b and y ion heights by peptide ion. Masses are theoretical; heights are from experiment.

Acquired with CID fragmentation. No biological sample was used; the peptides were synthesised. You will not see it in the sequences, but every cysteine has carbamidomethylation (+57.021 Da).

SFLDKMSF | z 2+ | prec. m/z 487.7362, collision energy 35
166.086; 7 (y1)
235.108; 40 (b2)
253.118; 6 (y2)
348.192; 10 (b3)
370.686; 5 (y6++)
384.159; 3 (y3)
405.197; 3 (b7++)
444.220; 4 (y7++)
463.219; 3 (b4)
512.254; 4 (y4)
591.314; 2 (b5)
627.281; 32 (y5)
722.354; 11 (b6)
740.365; 100 (y6)
809.386; 16 (b7)

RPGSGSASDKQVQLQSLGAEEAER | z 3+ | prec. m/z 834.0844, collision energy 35
254.161; 4 (b2)
304.162; 1 (y2)
311.183; 1 (b3)
352.664; 1 (y6++)
375.199; 7 (y3)
398.215; 1 (b4)
455.236; 2 (b5)
472.233; 2 (b10++)
481.233; 2 (y9++)
504.241; 9 (y4)
536.263; 15 (b11++)
542.268; 4 (b6)
585.797; 13 (b12++)
601.804; 1 (y11++)
613.305; 10 (b7)
633.284; 14 (y5)
649.826; 11 (b13++)
665.833; 2 (y12++)
700.337; 10 (b8)
704.321; 15 (y6)
706.368; 24 (b14++)
715.368; 7 (y13++)
761.342; 100 (y7)
770.397; 31 (b15++)
779.397; 3 (y14++)
813.913; 18 (b16++)
815.364; 48 (b9)
843.444; 4 (y15++)
870.455; 20 (b17++)
874.427; 29 (y8)
898.966; 8 (b18++)
900.958; 2 (y16++)
934.485; 7 (b19++)
943.459; 25 (b10)
944.474; 13 (y17++)
961.458; 64 (y9)
999.006; 8 (b20++)
1063.527; 10 (b21++)
1071.518; 15 (b11)
1089.517; 45 (y10)
1099.046; 5 (b22++)
1124.046; 11 (y22++)
1163.567; 11 (b23++)
1170.586; 9 (b12)
1172.572; 8 (y23++)
1202.601; 36 (y11)
1298.645; 3 (b13)
1330.660; 21 (y12)
1411.729; 2 (b14)
1429.728; 10 (y13)
1557.787; 2 (y14)

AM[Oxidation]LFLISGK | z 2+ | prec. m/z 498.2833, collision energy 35
147.113; 1 (y1)
204.134; 4 (y2)
219.080; 34 (b2)
291.166; 29 (y3)
332.164; 18 (b3)
332.705; 3 (y6++)
389.247; 2 (y7++)
404.250; 18 (y4)
462.765; 21 (y8++)
479.232; 11 (b4)
517.334; 18 (y5)
592.316; 11 (b5)
664.403; 54 (y6)
705.400; 16 (b6)
777.487; 100 (y7)
792.432; 3 (b7)
849.454; 2 (b8)

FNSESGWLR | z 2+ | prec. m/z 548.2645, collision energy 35
175.119; 6 (y1)
262.119; 44 (b2)
288.203; 13 (y2)
349.151; 7 (b3)
417.709; 3 (y7++)
474.282; 9 (y3)
478.193; 9 (b4)
531.304; 35 (y4)
565.225; 2 (b5)
618.336; 45 (y5)
747.378; 20 (y6)
808.326; 3 (b7)
834.410; 100 (y7)
921.410; 4 (b8)
948.453; 6 (y8)

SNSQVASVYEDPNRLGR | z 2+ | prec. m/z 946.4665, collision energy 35
345.224; 1 (y3)
516.241; 2 (b5)
587.278; 2 (b6)
653.331; 3 (y11++)
674.310; 2 (b7)
688.849; 1 (y12++)
712.421; 100 (y6)
738.384; 6 (y13++)
773.379; 3 (b8)
827.448; 7 (y7)
845.929; 3 (y15++)
902.950; 3 (y16++)
936.442; 3 (b9)
1065.485; 2 (b10)
1119.554; 2 (y9)
1180.512; 9 (b11)
1547.708; 1 (b14)
1717.814; 2 (b16)

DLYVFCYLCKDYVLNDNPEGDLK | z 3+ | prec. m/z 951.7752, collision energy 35
375.224; 2 (y3)
392.182; 5 (b3)
432.245; 5 (y4)
444.209; 1 (y8++)
491.250; 3 (b4)
501.230; 4 (y9++)
557.772; 6 (y10++)
561.288; 2 (y5)
607.307; 5 (y11++)
638.318; 3 (b5)
658.341; 38 (y6)
681.815; 10 (b10++)
688.838; 3 (y12++)
739.328; 57 (b11++)
746.352; 4 (y13++)
772.384; 27 (y7)
798.349; 12 (b6)
810.399; 8 (y14++)
820.860; 64 (b12++)
870.394; 100 (b13++)
887.411; 31 (y8)
890.415; 11 (y15++)
926.936; 46 (b14++)
961.412; 2 (b7)
983.958; 8 (b15++)
1001.453; 67 (y9)
1028.488; 5 (y17++)
1041.471; 19 (b16++)
1074.496; 9 (b8)
1098.492; 24 (b17++)
1108.504; 6 (y18++)
1114.537; 46 (y10)
1147.019; 5 (b18++)
1182.038; 7 (y19++)
1211.540; 14 (b19++)
1213.606; 11 (y11)
1231.572; 9 (y20++)
1234.527; 6 (b9)
1240.051; 4 (b20++)
1297.564; 8 (b21++)
1313.104; 3 (y21++)
1354.106; 17 (b22++)
1362.622; 3 (b10)
1376.669; 2 (y12)
1477.649; 12 (b11)
1619.791; 2 (y14)
1640.712; 9 (b12)
1739.781; 8 (b13)
1852.865; 2 (b14)

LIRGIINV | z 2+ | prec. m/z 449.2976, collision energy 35
227.175; 34 (b2)
232.129; 21 (y2)
333.737; 3 (b6++)
336.214; 2 (y6++)
345.213; 1 (y3)
383.277; 4 (b3)
390.758; 100 (b7++)
392.756; 4 (y7++)
440.298; 16 (b4)
553.382; 2 (b5)
666.466; 42 (b6)
671.420; 95 (y6)
780.509; 22 (b7)
784.504; 8 (y7)

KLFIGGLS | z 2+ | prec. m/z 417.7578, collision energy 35
219.134; 4 (y2)
242.186; 10 (b2)
251.673; 4 (b4++)
276.155; 2 (y3)
333.177; 33 (y4)
365.237; 11 (b7++)
389.255; 22 (b3)
446.261; 23 (y5)
502.339; 46 (b4)
559.360; 6 (b5)
593.329; 13 (y6)
616.382; 11 (b6)
729.466; 100 (b7)

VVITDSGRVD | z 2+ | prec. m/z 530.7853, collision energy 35
199.144; 32 (b2)
233.113; 4 (y2)
267.138; 7 (y5++)
312.228; 16 (b3)
389.214; 3 (y3)
413.276; 12 (b4)
414.732; 28 (b8++)
431.717; 50 (y8++)
446.236; 12 (y4)
464.267; 28 (b9++)
481.251; 4 (y9++)
615.335; 6 (b6)
648.295; 35 (y6)
672.356; 2 (b7)
749.342; 67 (y7)
828.457; 15 (b8)
862.427; 100 (y8)
927.526; 5 (b9)
961.495; 2 (y9)

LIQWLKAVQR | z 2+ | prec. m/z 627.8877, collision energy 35
227.175; 13 (b2)
301.193; 3 (y5++)
303.178; 10 (y2)
355.234; 32 (b3)
357.735; 2 (y6++)
402.246; 21 (y3)
450.774; 13 (y7++)
473.283; 83 (y4)
514.804; 100 (y8++)
540.832; 3 (b9++)
541.313; 36 (b4)
571.346; 41 (y9++)
601.378; 94 (y5)
654.397; 24 (b5)
714.462; 70 (y6)
782.492; 3 (b6)
853.529; 14 (b7)
900.541; 98 (y7)
952.598; 10 (b8)
1028.600; 43 (y8)
1080.656; 6 (b9)